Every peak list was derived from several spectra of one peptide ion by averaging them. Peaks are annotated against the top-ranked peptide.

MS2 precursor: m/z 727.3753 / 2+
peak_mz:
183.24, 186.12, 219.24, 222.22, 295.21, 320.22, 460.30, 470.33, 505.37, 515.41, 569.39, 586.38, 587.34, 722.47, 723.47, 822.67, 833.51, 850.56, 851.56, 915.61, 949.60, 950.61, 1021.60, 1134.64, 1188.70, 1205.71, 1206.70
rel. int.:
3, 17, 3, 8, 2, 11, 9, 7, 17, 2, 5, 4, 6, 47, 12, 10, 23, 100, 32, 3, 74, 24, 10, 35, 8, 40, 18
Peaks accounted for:
ion	m/z
y_6	722.47
y_7	850.56
y_8	949.60
y_10	1134.64
y_11	1205.71
b_3	320.22
b_5	505.37
y_4-H2O	470.33
y_7-NH3	833.51
y_11-NH3	1188.70
b_6-H2O	586.38
b_6-NH3	587.34
y_6 iso1	723.47
y_7 iso1	851.56
y_8 iso1	950.61
y_11 iso1	1206.70
Top hit: TFANAVQAYVDVR [0.90]
Theoretical neutral mass: 1452.7361 Da
Matched intensity: 86%
Bonds covered: 5 of 12
Residues the ladder does not order: T1-F2, N4-A5, A8-R13

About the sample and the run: The origin of the sample is Zea mays. Spectra were acquired by HCD fragmentation. Low-resolution MS/MS; allow 0.5 m/z on fragment masses.